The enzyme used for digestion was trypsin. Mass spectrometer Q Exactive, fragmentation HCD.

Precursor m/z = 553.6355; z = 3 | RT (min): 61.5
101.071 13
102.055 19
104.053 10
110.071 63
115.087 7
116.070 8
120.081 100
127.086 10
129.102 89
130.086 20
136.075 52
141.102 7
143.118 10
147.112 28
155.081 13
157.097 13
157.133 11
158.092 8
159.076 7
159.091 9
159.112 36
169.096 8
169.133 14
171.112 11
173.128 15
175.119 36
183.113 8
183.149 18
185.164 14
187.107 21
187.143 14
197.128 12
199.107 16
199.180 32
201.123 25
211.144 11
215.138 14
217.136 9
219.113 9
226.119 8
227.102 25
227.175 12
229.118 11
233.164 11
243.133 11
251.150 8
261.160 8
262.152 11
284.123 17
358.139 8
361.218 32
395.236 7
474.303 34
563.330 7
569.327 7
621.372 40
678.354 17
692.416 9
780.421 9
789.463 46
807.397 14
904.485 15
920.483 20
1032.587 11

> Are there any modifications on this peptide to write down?
Nope.

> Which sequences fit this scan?
VGPEMIKDPAFLVSR
Probability correct: 0.99
Other contenders: none

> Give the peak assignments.
102.055  E immonium
104.053  M immonium
120.081  F immonium
129.102  a2
157.097  b2
158.092  y1-NH3
175.119  y1
262.152  y2
284.123  internal GPE
361.218  y3
395.236  y7²⁺
474.303  y4
621.372  y5
692.416  y6
780.421  y14²⁺
789.463  y7
904.485  y8
1032.587  y9

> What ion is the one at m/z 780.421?
mz=780.421; ion=y14²⁺; description=the last 14 residues (GPEMIKDPAFLVSR), charge 2+

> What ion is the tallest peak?
The signal at m/z 120.081 corresponds to F immonium, namely the immonium ion of phenylalanine.